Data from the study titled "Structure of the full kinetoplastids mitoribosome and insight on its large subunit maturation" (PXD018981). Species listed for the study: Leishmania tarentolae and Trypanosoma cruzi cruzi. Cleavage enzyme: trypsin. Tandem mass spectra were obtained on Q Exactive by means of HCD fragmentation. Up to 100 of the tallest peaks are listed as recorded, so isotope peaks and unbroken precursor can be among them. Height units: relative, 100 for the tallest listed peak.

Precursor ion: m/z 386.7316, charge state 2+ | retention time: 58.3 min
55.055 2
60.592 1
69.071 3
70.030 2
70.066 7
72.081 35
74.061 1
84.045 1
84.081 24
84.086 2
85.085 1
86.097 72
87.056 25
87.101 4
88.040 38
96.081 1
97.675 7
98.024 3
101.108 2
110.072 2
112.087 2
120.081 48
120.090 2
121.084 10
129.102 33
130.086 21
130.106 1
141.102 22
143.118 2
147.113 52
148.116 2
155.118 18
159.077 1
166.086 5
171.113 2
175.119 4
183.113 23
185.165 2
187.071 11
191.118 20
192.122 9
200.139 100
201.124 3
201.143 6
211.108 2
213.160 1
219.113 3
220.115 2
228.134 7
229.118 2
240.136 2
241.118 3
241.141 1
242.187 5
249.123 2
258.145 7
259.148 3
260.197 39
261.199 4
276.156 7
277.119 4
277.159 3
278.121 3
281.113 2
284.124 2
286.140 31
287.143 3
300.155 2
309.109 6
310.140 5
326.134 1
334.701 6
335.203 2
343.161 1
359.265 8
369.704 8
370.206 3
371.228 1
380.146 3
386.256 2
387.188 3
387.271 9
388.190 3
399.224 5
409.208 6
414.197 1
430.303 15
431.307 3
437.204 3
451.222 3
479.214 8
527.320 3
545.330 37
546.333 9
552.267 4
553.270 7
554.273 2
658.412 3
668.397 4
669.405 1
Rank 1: NIDAVLK
Certainty: confident, 99%
Calculated mass: 771.4491 Da; Error: -0.5 ppm; Matched intensity: 65%; Backbone bonds with an ion: 6 of 6; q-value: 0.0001
Explained peaks:
200.139	a2
86.097	immonium L/I
147.113	y1
260.197	y2
88.040	immonium D
545.330	y5
72.081	immonium V
129.102	y1-H2O
286.140	internal DAV
87.056	a1
84.081	immonium K-NH3
130.086	y1-NH3
430.303	y4
187.071	internal DA
546.333	y5 13C
359.265	y3
228.134	b2
201.143	a2 13C
399.224	internal IDAV
242.187	y2-H2O
87.101	immonium L/I 13C
261.199	y2 13C
201.124	internal ID-CO
287.143	internal DAV 13C
658.412	y6
527.320	y5-H2O
431.307	y4 13C
300.155	internal IDA
143.118	internal AV-CO
148.116	y1 13C
229.118	internal ID
211.108	b2-NH3
185.165	internal VL-CO
101.108	immonium K
171.113	internal AV
213.160	internal VL
85.085	immonium K-NH3 13C
159.077	internal DA-CO
343.161	b3
130.106	y1-H2O 13C
326.134	b3-NH3
414.197	b4